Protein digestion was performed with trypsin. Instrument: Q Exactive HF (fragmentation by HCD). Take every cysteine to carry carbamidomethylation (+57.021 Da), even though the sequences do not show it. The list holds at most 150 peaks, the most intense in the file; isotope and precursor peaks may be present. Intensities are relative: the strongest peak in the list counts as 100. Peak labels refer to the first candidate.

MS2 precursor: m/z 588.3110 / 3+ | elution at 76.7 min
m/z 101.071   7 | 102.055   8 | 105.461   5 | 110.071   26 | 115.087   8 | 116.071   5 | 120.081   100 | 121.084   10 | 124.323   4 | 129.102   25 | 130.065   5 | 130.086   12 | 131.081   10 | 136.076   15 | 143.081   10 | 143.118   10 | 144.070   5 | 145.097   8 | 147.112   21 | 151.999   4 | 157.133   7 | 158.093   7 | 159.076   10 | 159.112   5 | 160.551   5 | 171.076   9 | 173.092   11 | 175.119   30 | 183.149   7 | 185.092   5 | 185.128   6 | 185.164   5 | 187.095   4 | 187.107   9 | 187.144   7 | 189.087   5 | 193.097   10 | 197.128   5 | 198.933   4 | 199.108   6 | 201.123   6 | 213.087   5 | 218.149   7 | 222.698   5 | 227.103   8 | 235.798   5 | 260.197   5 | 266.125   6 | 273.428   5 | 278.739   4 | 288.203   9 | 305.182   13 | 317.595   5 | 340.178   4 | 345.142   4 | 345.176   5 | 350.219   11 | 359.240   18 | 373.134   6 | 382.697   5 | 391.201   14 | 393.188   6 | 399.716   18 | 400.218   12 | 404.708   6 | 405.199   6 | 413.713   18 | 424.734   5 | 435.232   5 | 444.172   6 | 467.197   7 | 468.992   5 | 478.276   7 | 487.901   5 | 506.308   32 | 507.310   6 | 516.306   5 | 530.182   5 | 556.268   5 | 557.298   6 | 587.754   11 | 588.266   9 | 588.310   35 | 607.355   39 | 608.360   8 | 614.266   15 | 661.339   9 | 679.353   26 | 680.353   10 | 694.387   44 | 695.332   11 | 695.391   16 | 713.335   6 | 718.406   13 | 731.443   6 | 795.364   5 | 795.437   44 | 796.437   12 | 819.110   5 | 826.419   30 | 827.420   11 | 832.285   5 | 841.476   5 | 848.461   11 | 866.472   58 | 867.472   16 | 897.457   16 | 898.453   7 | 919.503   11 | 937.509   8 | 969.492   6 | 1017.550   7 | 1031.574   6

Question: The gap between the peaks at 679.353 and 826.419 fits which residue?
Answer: Spacing 147.066 -> phenylalanine (F), residue mass 147.068.

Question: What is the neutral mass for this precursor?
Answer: 1761.911 Da, i.e. (m/z − 1.00728) × 3.

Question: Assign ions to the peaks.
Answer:
y1 175.119
y3 359.240
y4 506.308
y5 607.355
y6 694.387
y7 795.437
y8 866.472
y9 937.509
b3 350.219
b4 478.276
b6 679.353
b6²⁺ 340.178
b7 826.419
b7²⁺ 413.713
b8 897.457
y1-NH3 158.093
y8-H2O 848.461
y8-H2O²⁺ 424.734
y9-H2O 919.503
b6-H2O 661.339
b7-H2O²⁺ 404.708
b7-NH3²⁺ 405.199
a2 185.164
p³⁺ 588.310
int. AA-CO 115.087
int. AA 143.081
int. AT-CO 145.097
int. IA-CO 157.133
int. TS-H2O 171.076
int. AT 173.092
int. IA 185.128
int. TS 189.087
int. HQ 266.125
int. HQSN 467.197
immonium Q 101.071
immonium H 110.071
immonium F 120.081
immonium F isotope 121.084
y4 isotope 507.310
y5 isotope 608.360
b6 isotope 680.353
y6 isotope 695.391
y7 isotope 796.437
b7 isotope 827.420
y8 isotope 867.472
b8 isotope 898.453

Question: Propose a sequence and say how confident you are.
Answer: IVHQSNFAATSTFIAR (confident)

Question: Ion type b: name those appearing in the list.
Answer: b3, b4, b6, b7 and b8.

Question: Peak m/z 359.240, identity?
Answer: The peak at m/z 359.240 is the ion y3, which here means the last 3 residues (IAR), charge 1+.

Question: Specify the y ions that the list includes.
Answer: y1, y3, y4, y5, y6, y7, y8 and y9.